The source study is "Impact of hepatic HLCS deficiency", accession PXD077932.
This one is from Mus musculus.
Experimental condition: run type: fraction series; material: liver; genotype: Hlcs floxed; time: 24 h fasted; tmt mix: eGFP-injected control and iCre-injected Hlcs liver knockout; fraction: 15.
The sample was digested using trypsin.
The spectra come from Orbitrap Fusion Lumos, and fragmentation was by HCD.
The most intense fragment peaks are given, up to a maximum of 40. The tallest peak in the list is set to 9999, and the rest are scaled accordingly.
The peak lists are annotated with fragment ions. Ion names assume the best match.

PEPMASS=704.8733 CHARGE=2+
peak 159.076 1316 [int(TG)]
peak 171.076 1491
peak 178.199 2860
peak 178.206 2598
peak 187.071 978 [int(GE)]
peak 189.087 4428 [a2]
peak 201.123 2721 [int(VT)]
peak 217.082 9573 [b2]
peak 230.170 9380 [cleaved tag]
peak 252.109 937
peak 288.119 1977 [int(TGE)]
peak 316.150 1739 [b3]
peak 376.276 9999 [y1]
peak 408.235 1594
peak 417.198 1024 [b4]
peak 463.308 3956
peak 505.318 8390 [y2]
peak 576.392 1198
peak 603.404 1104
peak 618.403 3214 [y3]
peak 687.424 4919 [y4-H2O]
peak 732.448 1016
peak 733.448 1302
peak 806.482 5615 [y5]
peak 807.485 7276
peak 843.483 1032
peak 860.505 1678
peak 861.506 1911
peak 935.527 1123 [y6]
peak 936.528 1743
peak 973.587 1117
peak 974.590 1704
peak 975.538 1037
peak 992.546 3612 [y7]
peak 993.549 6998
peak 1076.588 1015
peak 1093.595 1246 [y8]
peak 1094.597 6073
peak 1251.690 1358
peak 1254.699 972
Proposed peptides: {"SEVTGETSLEK(+229.16)": "99%"}
Modifications: a TMT 6/10/11-plex tag on K11; Chemical formula: C56[13C]4H102N13[15N]O24; Monoisotopic mass: 1407.7296 Da; Bonds covered: 8 of 10; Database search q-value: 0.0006; Order not fixed by the main ion series: S1-E2, T7-S8